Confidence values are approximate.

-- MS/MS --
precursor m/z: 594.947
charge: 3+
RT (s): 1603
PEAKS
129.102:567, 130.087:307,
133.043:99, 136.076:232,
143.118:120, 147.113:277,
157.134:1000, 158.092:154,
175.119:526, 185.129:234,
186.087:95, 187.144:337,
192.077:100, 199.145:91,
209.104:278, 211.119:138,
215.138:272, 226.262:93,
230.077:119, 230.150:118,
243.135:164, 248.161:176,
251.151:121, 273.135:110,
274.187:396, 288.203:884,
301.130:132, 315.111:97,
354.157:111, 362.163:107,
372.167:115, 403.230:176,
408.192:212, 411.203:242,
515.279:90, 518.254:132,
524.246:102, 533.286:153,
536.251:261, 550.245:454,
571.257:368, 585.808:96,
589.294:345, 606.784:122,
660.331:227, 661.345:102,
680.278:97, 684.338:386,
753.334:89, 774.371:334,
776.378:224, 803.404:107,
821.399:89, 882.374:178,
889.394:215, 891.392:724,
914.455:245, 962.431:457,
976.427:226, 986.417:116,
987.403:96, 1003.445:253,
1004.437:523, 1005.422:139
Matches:
1) ARGFTQDDAHIYC[Carbamidomethyl]TK (0.99)
PTMs: carbamidomethylation on C13 | Elemental formula: C76H115N23O25S | Theoretical neutral mass: 1781.8155 Da | Backbone bonds with an ion: 10 of 14 | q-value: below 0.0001 | Protein's organism: Streptomyces peucetius | Measured neutral mass: 1781.819 Da | Order not shown by the fragments: A1-T5
Peak identities: 891.392 [b8], 129.102 [y1-18], 962.431 [b9], 550.245 [b10(2+)], 684.338 [y5], 571.257 [y4], 130.087 [y1-17], 147.113 [y1], 411.203 [y6(2+)], 136.076 [immonium Y], 776.378 [b7], 408.192 [y3], 248.161 [y2], 533.286 [b5], 211.119 [b2-17], 606.784 [b11(2+)], 230.150 [y2-18], 661.345 [b6], 133.043 [immonium C(cam)], 515.279 [b5-18], 821.399 [y6]

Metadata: The sample derives from Streptomyces peucetius subsp. caesius. The peptides come from proteins digested with trypsin. Instrument = Q Exactive HF; fragmentation = HCD.